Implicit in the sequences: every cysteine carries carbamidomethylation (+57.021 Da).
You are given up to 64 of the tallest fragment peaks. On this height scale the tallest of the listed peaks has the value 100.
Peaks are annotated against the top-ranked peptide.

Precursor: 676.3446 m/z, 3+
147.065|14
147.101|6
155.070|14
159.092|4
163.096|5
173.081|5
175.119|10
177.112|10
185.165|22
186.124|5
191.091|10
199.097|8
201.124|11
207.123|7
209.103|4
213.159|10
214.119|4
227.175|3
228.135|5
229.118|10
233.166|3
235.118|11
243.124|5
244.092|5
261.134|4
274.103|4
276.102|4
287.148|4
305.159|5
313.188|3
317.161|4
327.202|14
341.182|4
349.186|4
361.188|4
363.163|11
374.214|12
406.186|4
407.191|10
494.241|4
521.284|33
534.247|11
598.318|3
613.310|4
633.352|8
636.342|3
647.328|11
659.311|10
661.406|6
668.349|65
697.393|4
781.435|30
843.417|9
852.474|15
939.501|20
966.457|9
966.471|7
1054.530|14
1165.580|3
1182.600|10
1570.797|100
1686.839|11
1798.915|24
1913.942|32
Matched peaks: 175.119 [y1 +R] | 406.186 [y3 +AC] | 534.247 [y4 +Q] | 647.328 [y5 +I] | 1570.797 [y13] | 843.417 [y14 2+ +D] | 1798.915 [y15 +I] | 1913.942 [y16 +D] | 229.118 [b2 +ID] | 201.124 [a2] | 313.188 [IQA internal]
Peptide: IDIDPARLEEEVIQACR, probability 0.95
Elemental formula: C85H143N25O30S | Theoretical neutral mass: 2026.0153 Da | Precursor error: -1.7 ppm | Explained intensity: 31% | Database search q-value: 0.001 | Taxon: Pseudomonas aeruginosa | Precursor neutral mass: 2026.012 Da
Likely also present: IVNVGDVM[Oxidation]QDSALFFAQR, 3+, precursor 676.01. Ions: 213.159 [b2] | 327.202 [b3] | 374.214 [y3] | 521.284 [y4] | 598.318 [b6] | 668.349 [y5] | 697.393 [b7] | 781.435 [y6] | 852.474 [y7] | 939.501 [y8] | 1054.530 [y9] | 1182.600 [y10]

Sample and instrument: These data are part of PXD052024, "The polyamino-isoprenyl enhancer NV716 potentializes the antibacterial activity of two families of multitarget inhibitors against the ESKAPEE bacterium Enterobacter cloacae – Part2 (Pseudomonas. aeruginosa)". The sample under study is from Pseudomonas aeruginosa BWHPSA046. Sample details: strain: PAO1; material: total cell lysate; extract: streptavidin enrichment of desthiobiotin-clicked proteins. The peptides result from digestion with trypsin. For these measurements the instrument was Q Exactive Plus. The peak lists were processed by MaxQuant, which moves fragments of known charge to their 1+ m/z.